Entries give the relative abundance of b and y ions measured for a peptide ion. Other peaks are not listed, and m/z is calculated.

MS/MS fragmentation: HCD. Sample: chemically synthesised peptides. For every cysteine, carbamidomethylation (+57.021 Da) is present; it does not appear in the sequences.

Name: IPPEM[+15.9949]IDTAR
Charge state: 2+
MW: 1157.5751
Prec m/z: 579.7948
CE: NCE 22
Product m/z	rel. int.	Ion
175.119	1	y1
211.144	19	b2
308.197	1	b3
347.204	2	y3
437.239	1	b4
462.231	1	y4
474.726	15	y8++
523.253	100	y9++
575.315	1	y5
584.275	1	b5
697.359	1	b6
722.350	1	y6
812.386	1	b7
851.393	1	y7
948.445	35	y8
1045.498	1	y9
$$$$

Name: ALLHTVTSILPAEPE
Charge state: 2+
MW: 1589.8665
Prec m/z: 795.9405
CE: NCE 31
Product m/z	rel. int.	Ion
148.060	6	y1
185.128	1	b2
245.113	100	y2
298.213	2	b3
374.156	3	y3
435.271	5	b4
468.779	1	b9++
525.321	1	b10++
536.319	8	b5
542.246	12	y5
573.848	1	b11++
635.388	10	b6
655.330	2	y6
736.435	8	b7
823.467	8	b8
936.551	11	b9
1049.635	22	b10
1146.688	1	b11
1217.725	2	b12
1293.668	1	y12
1346.768	4	b13
$$$$

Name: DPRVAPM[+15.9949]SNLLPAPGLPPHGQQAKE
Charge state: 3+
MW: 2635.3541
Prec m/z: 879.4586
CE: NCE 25
Product m/z	rel. int.	Ion
148.060	4	y1
276.155	11	y2
435.711	4	b8++
492.732	30	b9++
496.251	66	y9++
539.294	12	b5
549.274	82	b10++
605.816	39	b11++
629.831	84	y12++
654.342	11	b12++
660.331	9	y6
689.861	15	b13++
713.875	100	y14++
770.418	6	y15++
783.382	8	b7
823.440	7	b16++
894.443	6	y8
984.457	12	b9
991.496	70	y9
1097.541	22	b10
1210.625	34	b11
1258.654	32	y12
1329.691	6	y13
1378.715	6	b13
1426.744	34	y14
$$$$

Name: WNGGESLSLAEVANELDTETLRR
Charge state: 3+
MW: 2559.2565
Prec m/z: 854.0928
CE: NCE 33
Product m/z	rel. int.	Ion
175.119	30	y1
301.130	25	b2
358.151	10	b3
388.225	19	y6++
415.172	2	b4
445.738	1	y7++
502.280	6	y8++
545.352	6	y4
623.823	4	y10++
659.341	9	y11++
708.876	22	y12++
773.397	18	y13++
775.442	42	y6
808.916	50	y14++
865.458	36	y15++
890.469	2	y7
908.974	96	y16++
965.516	35	y17++
1003.553	4	y8
1009.032	68	y18++
1073.553	16	y19++
1102.064	21	y20++
1130.574	100	y21++
1187.596	41	y22++
1193.580	8	b22++
$$$$

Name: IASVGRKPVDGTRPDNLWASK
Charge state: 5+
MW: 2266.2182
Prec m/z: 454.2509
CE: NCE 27
Product m/z	rel. int.	Ion
147.113	28	y1
185.128	25	b2
234.145	37	y2
246.134	2	y4++
272.160	1	b3
302.676	2	y5++
305.182	38	y3
341.870	3	b10+++
491.261	30	y4
512.301	2	b10++
517.286	30	b15+++
519.267	24	y14+++
555.301	70	b16+++
561.965	4	y15+++
592.995	17	b17+++
594.312	6	y10++
604.345	4	y5
622.823	52	y11++
633.006	100	y17+++
666.029	83	y18+++
680.336	55	y12++
695.040	61	y19+++
718.388	8	y6
729.870	10	y13++
775.426	2	b15++
778.397	9	y14++
832.447	36	b16++
888.989	4	b17++
930.468	2	y8
$$$$

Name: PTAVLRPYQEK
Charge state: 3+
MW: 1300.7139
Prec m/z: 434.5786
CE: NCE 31
Product m/z	rel. int.	Ion
147.113	32	y1
199.108	15	b2
270.145	3	b3
276.155	9	y2
319.703	3	b6++
369.213	2	b4
449.761	1	b8++
467.261	8	y7++
513.790	2	b9++
516.795	20	y8++
552.314	71	y9++
567.277	2	y4
578.311	2	b10++
602.838	100	y10++
638.398	1	b6
664.330	10	y5
820.431	3	y6
898.515	1	b8
933.515	8	y7
1032.584	4	y8
1103.621	1	y9
$$$$

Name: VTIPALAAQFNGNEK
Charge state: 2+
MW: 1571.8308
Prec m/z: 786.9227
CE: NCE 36
Product m/z	rel. int.	Ion
147.113	13	y1
201.123	72	b2
276.155	11	y2
314.207	3	b3
390.198	16	y3
411.260	3	b4
447.220	58	y4
482.297	5	b5
546.278	1	y10++
561.263	69	y5
630.323	17	y12++
686.865	2	y13++
708.331	95	y6
836.390	43	y7
907.427	100	y8
978.464	100	y9
1091.548	57	y10
1162.585	41	y11
1259.638	77	y12
1372.722	2	y13
1473.770	1	y14
$$$$

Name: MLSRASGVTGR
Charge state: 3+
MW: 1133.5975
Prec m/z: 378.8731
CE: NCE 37
Product m/z	rel. int.	Ion
175.119	93	y1
232.140	17	y2
245.132	2	b2
333.188	42	y3
402.228	10	y8++
432.257	8	y4
445.744	100	y9++
488.265	5	b4
489.278	37	y5
502.286	92	y10++
559.302	7	b5
576.310	51	y6
647.347	77	y7
703.356	9	b7
$$$$

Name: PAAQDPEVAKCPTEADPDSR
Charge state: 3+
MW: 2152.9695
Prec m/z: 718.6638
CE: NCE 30
Product m/z	rel. int.	Ion
169.097	45	b2
175.119	11	y1
240.134	32	b3
262.151	87	y2
368.193	27	b4
474.231	100	y4
483.220	62	b5
494.223	20	y9++
584.277	16	b11++
589.258	16	y5
660.295	21	y6
709.315	15	b7
836.386	87	y15++
840.880	18	b16++
879.421	29	b9
893.899	17	y16++
987.438	92	y9
993.447	37	y18++
1007.516	13	b10
1028.966	17	y19++
1147.468	28	y10
$$$$